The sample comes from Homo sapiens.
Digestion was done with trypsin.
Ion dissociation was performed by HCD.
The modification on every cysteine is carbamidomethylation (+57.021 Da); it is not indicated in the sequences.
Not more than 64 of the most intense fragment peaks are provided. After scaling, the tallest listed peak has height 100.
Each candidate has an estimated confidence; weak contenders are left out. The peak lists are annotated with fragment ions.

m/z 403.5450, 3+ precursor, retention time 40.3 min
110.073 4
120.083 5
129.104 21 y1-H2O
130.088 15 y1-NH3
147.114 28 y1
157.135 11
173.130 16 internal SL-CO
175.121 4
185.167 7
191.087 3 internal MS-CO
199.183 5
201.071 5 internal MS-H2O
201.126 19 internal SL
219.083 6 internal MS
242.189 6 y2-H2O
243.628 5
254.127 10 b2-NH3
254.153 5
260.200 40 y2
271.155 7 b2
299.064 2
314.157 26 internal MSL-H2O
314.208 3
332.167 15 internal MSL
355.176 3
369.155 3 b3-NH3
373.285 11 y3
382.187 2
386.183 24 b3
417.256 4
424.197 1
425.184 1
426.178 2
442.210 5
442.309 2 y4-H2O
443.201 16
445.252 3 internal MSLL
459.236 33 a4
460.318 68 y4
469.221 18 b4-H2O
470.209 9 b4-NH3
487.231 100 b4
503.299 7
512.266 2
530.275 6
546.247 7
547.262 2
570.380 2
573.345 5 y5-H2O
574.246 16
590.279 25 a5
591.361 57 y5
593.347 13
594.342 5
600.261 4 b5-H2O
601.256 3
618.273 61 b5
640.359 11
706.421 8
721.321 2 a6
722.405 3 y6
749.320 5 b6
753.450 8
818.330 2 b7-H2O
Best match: NRDTMMSLLK [0.99]
Modified residues: none
Formula: C49H89N15O16S2
Mass error: +6.5 ppm
Share of listed intensity explained: 79%
Protein's organism: Homo sapiens
Precursor neutral mass: 1207.613 Da
Order not fixed by the main ion series: N1-R2